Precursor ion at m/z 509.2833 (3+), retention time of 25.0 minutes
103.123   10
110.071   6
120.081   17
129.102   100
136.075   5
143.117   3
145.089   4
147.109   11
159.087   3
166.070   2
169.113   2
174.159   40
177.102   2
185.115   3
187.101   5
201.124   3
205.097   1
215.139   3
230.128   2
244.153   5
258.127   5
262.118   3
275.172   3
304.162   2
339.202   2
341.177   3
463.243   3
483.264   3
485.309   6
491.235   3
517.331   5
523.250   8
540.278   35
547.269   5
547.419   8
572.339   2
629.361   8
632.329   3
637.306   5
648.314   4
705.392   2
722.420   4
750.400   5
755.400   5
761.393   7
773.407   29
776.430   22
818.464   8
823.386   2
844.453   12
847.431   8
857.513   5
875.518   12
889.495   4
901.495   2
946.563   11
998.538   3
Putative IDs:
1) KPAENPIFGSPLQK (prob. 90%)
Modified residues: none; Elemental formula: C70H112N18O20; Calculated mass: 1524.8300 Da; Precursor error: -1.3 ppm; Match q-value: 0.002; Observed mass: 1524.828 Da
Fragment ions: 120.081 = imm F | 129.102 = y1-18 | 275.172 = y2 | 339.202 = int. PLQ | 485.309 = y4 | 523.250 = b5-17 | 540.278 = b5 | 572.339 = y5 | 629.361 = y6 | 776.430 = y7

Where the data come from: The digestion used trypsin.